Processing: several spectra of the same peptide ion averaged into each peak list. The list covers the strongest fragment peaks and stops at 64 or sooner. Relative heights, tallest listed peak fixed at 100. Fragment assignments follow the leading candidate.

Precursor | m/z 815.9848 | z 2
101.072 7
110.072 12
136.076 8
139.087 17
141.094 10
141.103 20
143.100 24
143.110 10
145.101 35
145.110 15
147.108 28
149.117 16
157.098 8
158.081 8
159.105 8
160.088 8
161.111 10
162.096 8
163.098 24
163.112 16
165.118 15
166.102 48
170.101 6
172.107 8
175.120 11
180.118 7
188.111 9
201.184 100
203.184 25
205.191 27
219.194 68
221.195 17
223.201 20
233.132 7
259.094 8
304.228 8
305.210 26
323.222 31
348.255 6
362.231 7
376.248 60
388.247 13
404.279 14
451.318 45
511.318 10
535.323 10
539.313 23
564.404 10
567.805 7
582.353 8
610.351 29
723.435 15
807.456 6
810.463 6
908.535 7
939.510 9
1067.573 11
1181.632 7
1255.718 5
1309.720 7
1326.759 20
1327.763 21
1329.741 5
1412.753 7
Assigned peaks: y1 +K(+304.21) at 451.318, y2 +L at 564.404, y5 +SEQ at 908.535, y6 2+ +L at 511.318, y8 +YA at 1255.718, b1 +(+304.21)-A at 376.248, b2 +Y at 539.313, b3 +A at 610.351, b4 +L at 723.435, b5 +S at 810.463, b6 +E at 939.510, b7 +Q at 1067.573, a1 at 348.255, a3 at 582.353, immonium Q at 101.072, immonium Y at 136.076, intact tag at 305.210
First choice: (+304.21)-AYALSEQLK(+304.21) (99%)
Modifications: an iTRAQ 8-plex tag on the N-terminus and an iTRAQ 8-plex tag on K9
Chemical formula: C60[13C]14H123N17[15N]2O21
Theoretical neutral mass: 1629.9551 Da
Explained intensity: 26%
Protein's organism: Escherichia coli

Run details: The biological material was derived from Escherichia coli. Fragmentation: HCD.